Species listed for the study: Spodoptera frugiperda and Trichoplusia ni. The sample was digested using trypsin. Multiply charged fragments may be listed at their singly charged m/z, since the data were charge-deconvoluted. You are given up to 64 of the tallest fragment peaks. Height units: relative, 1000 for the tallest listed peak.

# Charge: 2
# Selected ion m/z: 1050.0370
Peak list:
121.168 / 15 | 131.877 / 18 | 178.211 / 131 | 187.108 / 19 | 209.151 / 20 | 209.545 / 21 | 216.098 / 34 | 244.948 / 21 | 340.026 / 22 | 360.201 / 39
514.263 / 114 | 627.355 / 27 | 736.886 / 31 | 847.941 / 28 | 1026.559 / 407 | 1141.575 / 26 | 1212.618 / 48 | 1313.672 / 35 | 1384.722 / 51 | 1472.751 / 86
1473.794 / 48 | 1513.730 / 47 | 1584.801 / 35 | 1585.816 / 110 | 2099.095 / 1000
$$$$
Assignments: 360.201 is y3 +ANR; 1026.559 is y9; 1141.575 is y10 +D; 1212.618 is y11 +A; 1313.672 is y12 +T; 1384.722 is y13 +A; 1513.730 is y14 +E; 1584.801 is y15 +A; 187.108 is b2 +SV
Candidate: SVTNLAEATADPVIELDANR
ID confidence: 90%
Lower-ranked matches: -
Intensity explained: 29%; Bonds covered: 9 of 19